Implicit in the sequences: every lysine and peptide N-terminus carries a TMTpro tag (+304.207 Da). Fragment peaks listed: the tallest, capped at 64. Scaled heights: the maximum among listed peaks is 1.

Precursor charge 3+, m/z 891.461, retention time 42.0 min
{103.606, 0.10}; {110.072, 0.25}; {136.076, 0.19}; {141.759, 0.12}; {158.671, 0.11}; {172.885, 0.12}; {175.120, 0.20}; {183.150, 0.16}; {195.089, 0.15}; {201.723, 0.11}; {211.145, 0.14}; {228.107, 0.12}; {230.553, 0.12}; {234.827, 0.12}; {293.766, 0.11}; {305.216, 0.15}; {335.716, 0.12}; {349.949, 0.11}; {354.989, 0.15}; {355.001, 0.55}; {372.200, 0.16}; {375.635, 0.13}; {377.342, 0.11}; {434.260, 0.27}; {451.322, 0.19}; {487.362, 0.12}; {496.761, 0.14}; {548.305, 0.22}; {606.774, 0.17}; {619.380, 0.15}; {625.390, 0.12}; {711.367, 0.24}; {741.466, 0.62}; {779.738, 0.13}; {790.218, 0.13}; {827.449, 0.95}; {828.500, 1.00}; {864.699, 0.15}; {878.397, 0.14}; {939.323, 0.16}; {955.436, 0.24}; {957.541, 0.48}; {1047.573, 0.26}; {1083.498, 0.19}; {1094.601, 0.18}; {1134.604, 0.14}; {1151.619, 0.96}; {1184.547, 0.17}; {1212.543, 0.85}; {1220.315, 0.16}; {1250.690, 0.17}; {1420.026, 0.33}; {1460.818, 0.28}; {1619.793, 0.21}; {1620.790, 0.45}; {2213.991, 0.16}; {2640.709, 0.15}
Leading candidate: ENYEDQEPLVGHESPITLAAR
Chance of being right: 0.99
Other possibilities: none in contention
Chemical formula: C110[13C]7H183N29[15N]2O40
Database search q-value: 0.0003
Protein: 182 kDa tankyrase-1-binding protein (Tnks1bp1, P58871)
Protein's organism: Mus musculus
Precursor neutral mass: 2671.361 Da
Order not shown by the fragments: E4-D5, P8-L9, P15-A20
What each peak is:
{103.606, 0.10} = ?; {110.072, 0.25} = immonium H; {136.076, 0.19} = immonium Y; {141.759, 0.12} = ?; {158.671, 0.11} = ?; {172.885, 0.12} = ?; {175.120, 0.20} = y1; {183.150, 0.16} = int. PL-CO; {195.089, 0.15} = int. GH; {201.723, 0.11} = ?; {211.145, 0.14} = int. PL; {228.107, 0.12} = ?; {230.553, 0.12} = ?; {234.827, 0.12} = ?; {293.766, 0.11} = ?; {305.216, 0.15} = intact tag; {335.716, 0.12} = ?; {349.949, 0.11} = ?; {354.989, 0.15} = ?; {355.001, 0.55} = ?; {372.200, 0.16} = ?; {375.635, 0.13} = ?; {377.342, 0.11} = ?; {434.260, 0.27} = b1; {451.322, 0.19} = ?; {487.362, 0.12} = ?; {496.761, 0.14} = ?; {548.305, 0.22} = b2; {606.774, 0.17} = ?; {619.380, 0.15} = ?; {625.390, 0.12} = ?; {711.367, 0.24} = b3; {741.466, 0.62} = y7; {779.738, 0.13} = ?; {790.218, 0.13} = ?; {827.449, 0.95} = ?; {828.500, 1.00} = y8; {864.699, 0.15} = ?; {878.397, 0.14} = ?; {939.323, 0.16} = ?; {955.436, 0.24} = b5; {957.541, 0.48} = y9; {1047.573, 0.26} = ?; {1083.498, 0.19} = b6; {1094.601, 0.18} = y10; {1134.604, 0.14} = y11-NH3; {1151.619, 0.96} = y11; {1184.547, 0.17} = a7; {1212.543, 0.85} = b7; {1220.315, 0.16} = ?; {1250.690, 0.17} = y12; {1420.026, 0.33} = ?; {1460.818, 0.28} = y14; {1619.793, 0.21} = ?; {1620.790, 0.45} = ?; {2213.991, 0.16} = ?; {2640.709, 0.15} = ?

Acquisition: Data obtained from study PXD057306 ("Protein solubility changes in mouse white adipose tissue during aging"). organism=Mus musculus. The sample: run type: fraction series; material: white adipose tissue; fraction: basic pH reverse phase fraction 19. Protein digestion was performed with trypsin. Data were collected with HCD fragmentation on Q Exactive HF.